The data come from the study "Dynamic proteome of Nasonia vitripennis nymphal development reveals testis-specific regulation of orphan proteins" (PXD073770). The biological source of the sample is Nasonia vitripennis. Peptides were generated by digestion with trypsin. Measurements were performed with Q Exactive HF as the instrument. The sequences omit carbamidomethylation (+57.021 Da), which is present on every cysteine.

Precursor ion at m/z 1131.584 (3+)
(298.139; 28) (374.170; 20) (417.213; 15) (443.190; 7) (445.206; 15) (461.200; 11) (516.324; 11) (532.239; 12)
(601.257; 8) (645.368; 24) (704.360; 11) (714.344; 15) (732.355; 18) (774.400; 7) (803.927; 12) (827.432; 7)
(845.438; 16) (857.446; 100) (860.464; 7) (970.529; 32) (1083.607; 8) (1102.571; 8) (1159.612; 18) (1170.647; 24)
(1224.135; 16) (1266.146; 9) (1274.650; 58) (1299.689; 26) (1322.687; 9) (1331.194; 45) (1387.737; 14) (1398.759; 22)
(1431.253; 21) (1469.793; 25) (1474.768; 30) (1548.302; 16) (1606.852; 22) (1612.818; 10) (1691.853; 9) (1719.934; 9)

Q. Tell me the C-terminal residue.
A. Lysine, symbol K.

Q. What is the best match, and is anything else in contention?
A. APEFSSLLTENQENIIHAVESIIPDENRVK 0.99

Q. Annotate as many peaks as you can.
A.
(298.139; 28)[b3] (374.170; 20)[internal PEF] (417.213; 15)[a4] (443.190; 7)[?] (445.206; 15)[b4] (461.200; 11)[internal PEFS] (516.324; 11)[y4] (532.239; 12)[b5]
(601.257; 8)[b6-H2O] (645.368; 24)[y5] (704.360; 11)[a7] (714.344; 15)[b7-H2O] (732.355; 18)[b7] (774.400; 7)[?] (803.927; 12)[y14++] (827.432; 7)[b8-H2O]
(845.438; 16)[b8] (857.446; 100)[y7] (860.464; 7)[y15++] (970.529; 32)[y8] (1083.607; 8)[y9] (1102.571; 8)[?] (1159.612; 18)[y20++] (1170.647; 24)[y10]
(1224.135; 16)[y21++] (1266.146; 9)[y22-NH3++] (1274.650; 58)[y22++] (1299.689; 26)[y11] (1322.687; 9)[y23-NH3++] (1331.194; 45)[y23++] (1387.737; 14)[y24++] (1398.759; 22)[y12]
(1431.253; 21)[y25++] (1469.793; 25)[y13] (1474.768; 30)[y26++] (1548.302; 16)[y27++] (1606.852; 22)[y14] (1612.818; 10)[y28++] (1691.853; 9)[?] (1719.934; 9)[y15]

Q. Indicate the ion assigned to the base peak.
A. m/z 857.446, ion y7, the last 7 residues (PDENRVK), charge 1+.

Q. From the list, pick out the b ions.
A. b3, b4, b5, b7 and b8.

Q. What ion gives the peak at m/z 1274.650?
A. At m/z 1274.650 the ion is y22++, which denotes the last 22 residues (TENQENIIHAVESIIPDENRVK), charge 2+.